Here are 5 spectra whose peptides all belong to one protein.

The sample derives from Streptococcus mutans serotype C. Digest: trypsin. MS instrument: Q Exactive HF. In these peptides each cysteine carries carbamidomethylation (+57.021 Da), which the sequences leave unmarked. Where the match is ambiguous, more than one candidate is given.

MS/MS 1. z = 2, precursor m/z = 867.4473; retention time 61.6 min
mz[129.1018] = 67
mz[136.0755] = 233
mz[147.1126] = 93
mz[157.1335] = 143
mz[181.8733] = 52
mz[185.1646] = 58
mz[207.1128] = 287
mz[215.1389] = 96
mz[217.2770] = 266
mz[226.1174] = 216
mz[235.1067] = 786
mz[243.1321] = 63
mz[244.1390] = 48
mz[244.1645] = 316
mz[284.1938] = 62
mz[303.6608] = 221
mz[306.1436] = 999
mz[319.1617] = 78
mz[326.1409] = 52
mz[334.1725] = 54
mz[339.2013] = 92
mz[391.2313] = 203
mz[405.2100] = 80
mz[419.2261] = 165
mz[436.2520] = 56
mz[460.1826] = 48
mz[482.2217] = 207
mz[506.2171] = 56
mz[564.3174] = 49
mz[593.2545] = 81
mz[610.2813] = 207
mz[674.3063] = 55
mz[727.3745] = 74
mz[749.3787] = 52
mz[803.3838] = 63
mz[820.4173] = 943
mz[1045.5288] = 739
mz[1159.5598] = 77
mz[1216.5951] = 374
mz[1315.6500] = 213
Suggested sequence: AYAIVGNPQPIQYGDK
Match probability: 0.99
Not ruled out: -
Peaks accounted for:
- y1, 147.1126
- y3, 319.1617
- y4, 482.2217
- y5, 610.2813
- y7, 820.4173
- y9, 1045.5288
- y10, 1159.5598
- y11, 1216.5951
- y12, 1315.6500
- b2, 235.1067
- b3, 306.1436
- b4, 419.2261
- y1-H2O, 129.1018
- y5-NH3, 593.2545
- y7-NH3, 803.3838
- a2, 207.1128
- a4, 391.2313
- int PQ, 226.1174
- int AIV, 284.1938
- int QPI, 339.2013
- int IQY, 405.2100
- int PQPI, 436.2520
- int PQPIQY, 727.3745
- immonium Y, 136.0755

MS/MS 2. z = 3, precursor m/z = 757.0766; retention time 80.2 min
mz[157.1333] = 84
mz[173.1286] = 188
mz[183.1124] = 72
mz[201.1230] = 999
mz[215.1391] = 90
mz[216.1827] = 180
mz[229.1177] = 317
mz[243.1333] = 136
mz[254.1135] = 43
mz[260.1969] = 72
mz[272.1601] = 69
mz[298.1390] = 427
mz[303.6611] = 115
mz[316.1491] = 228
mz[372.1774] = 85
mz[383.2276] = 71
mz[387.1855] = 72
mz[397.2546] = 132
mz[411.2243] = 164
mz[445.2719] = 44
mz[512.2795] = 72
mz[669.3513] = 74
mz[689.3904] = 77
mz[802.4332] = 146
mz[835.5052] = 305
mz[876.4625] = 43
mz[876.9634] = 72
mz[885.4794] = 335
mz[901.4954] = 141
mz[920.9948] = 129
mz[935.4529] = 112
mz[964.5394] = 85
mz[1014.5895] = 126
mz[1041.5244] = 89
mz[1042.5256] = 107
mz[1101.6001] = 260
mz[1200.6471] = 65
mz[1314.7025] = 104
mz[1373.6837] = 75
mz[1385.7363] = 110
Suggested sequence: DISIAPSSIANVHEPLIDHIK
Match probability: 0.99
Not ruled out: -
Peaks accounted for:
- y2, 260.1969
- y3, 397.2546
- y4, 512.2795
- y7, 835.5052
- y8, 964.5394
- y9, 1101.6001
- y11, 1314.7025
- y12, 1385.7363
- y16 2+, 885.4794
- y17 2+, 920.9948
- b2, 229.1177
- b3, 316.1491
- y16-H2O 2+, 876.4625
- y16-NH3 2+, 876.9634
- b3-H2O, 298.1390
- b4-H2O, 411.2243
- a2, 201.1230
- int SIA, 272.1601
- int PLIDHI, 689.3904

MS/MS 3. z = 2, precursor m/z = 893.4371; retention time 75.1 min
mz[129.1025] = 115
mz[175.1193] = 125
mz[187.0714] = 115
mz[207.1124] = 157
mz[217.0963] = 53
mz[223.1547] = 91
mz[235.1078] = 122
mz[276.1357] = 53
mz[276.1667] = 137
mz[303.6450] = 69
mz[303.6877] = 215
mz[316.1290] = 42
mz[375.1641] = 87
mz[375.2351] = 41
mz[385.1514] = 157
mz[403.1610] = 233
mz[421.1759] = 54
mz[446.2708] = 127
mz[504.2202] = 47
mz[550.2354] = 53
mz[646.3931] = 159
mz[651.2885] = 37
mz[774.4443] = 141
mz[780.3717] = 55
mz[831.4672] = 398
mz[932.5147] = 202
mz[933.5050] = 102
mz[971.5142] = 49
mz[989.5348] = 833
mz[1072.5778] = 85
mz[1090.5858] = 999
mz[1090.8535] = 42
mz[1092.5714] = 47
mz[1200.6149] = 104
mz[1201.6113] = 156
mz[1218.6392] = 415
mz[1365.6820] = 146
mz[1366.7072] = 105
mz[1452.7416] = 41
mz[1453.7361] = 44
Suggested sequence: EGFSFQTGTGGASLAVTR
Match probability: 0.90
Not ruled out: -
Peaks accounted for:
- y1, 175.1193
- y2, 276.1667
- y3, 375.2351
- y4, 446.2708
- y6, 646.3931
- y8, 774.4443
- y9, 831.4672
- y10, 932.5147
- y11, 989.5348
- y12, 1090.5858
- y13, 1218.6392
- y15, 1452.7416
- b2, 187.0714
- b4, 421.1759
- y12-H2O, 1072.5778
- y13-NH3, 1201.6113
- b3-H2O, 316.1290
- b4-H2O, 403.1610
- b5-H2O, 550.2354
- int FS-CO, 207.1124
- int FS-H2O, 217.0963
- int FS, 235.1078
- int FQ, 276.1357
- y15 M+1, 1453.7361

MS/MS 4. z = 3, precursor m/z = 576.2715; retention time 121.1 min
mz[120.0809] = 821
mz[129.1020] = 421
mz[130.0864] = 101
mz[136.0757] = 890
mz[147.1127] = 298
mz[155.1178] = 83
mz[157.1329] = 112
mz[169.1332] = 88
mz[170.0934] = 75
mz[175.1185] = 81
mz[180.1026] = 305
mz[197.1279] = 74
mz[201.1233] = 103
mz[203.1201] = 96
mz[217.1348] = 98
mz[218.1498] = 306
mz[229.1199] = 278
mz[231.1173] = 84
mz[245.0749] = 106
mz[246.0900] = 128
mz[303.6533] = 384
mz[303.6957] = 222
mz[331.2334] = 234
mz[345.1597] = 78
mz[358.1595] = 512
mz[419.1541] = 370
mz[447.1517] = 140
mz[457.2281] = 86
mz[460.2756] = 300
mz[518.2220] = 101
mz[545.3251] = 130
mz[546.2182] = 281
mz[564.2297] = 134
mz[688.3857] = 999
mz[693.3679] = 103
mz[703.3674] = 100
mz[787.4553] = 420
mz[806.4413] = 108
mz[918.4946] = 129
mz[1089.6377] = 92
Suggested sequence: EGDYVMNMVLDEIAK
Match probability: 0.99
Not ruled out: -
Peaks accounted for:
- y1, 147.1127
- y2, 218.1498
- y3, 331.2334
- y4, 460.2756
- y6, 688.3857
- y7, 787.4553
- y8, 918.4946
- b5, 564.2297
- y1-H2O, 129.1020
- y1-NH3, 130.0864
- y2-NH3, 201.1233
- b4-H2O, 447.1517
- b5-H2O, 546.2182
- int VM-CO, 203.1201
- int LD, 229.1199
- int VM, 231.1173
- int DE, 245.0749
- int MN, 246.0900
- int VMN, 345.1597
- int LDE, 358.1595
- int VLDE, 457.2281
- immonium Y, 136.0757

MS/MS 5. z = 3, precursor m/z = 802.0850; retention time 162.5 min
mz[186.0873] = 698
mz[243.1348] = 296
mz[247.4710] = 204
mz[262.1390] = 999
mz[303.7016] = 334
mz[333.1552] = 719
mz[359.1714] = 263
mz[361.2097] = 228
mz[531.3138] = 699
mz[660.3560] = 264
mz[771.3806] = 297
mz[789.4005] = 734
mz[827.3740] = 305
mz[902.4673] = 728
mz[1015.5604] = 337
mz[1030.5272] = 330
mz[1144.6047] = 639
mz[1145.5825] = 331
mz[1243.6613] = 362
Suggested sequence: ANFALGGITNAMVELLEEGLVDK
Match probability: 0.99
Not ruled out: -
Peaks accounted for:
- y2, 262.1390
- y3, 361.2097
- y5, 531.3138
- y6, 660.3560
- y7, 789.4005
- y8, 902.4673
- y9, 1015.5604
- y10, 1144.6047
- y11, 1243.6613
- b2, 186.0873
- b3, 333.1552
- b11, 1030.5272
- y7-H2O, 771.3806
- int EL, 243.1348

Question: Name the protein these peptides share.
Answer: Citrate lyase alpha chain (citF, A0AAX1K3X1).

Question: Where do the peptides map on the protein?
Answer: EGDYVMNMVLDEIAK (75-89), DISIAPSSIANVHEPLIDHIK (94-114), EGFSFQTGTGGASLAVTR (272-289), ANFALGGITNAMVELLEEGLVDK (302-324), AYAIVGNPQPIQYGDK (477-492).

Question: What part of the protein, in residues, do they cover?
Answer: 18% coverage, from 93 of 511 residues.